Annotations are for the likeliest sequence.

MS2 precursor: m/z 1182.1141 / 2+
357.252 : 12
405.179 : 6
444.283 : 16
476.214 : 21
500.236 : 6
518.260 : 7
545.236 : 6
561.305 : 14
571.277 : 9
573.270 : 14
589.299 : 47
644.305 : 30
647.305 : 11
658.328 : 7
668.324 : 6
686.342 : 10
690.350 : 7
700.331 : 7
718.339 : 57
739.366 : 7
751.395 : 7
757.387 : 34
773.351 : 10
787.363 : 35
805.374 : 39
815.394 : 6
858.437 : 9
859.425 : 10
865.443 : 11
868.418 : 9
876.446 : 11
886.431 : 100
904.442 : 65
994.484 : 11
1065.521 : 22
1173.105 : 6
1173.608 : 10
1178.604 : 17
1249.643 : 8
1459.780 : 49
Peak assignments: 357.25 is y3, 444.28 is y4, 751.40 is y7, 865.44 is y8, 994.48 is y9, 1065.52 is y10, 1178.60 is y11, 1249.64 is y12, 1459.78 is y14, 405.18 is b4, 476.21 is b5, 589.30 is b6, 718.34 is b7, 805.37 is b8, 904.44 is b9, 700.33 is b7-H2O, 787.36 is b8-H2O, 886.43 is b9-H2O, 561.31 is a6, 690.35 is a7, 876.45 is a9, 1173.11 is p-H2O²⁺, 1173.61 is p-NH3²⁺
Peptide: AFADALESVPLALAENSGYSPIK
Estimated probability: 99%
Alternatives: none found
Modified residues: none; Formula: C107H167N25O35; Cleavages seen: 14 of 22

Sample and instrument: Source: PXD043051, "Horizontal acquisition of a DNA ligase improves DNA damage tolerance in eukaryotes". organism=Adineta vaga. The sample: material: whole animal soluble protein extract. Protease: trypsin. What were the spectra measured on? timsTOF Pro.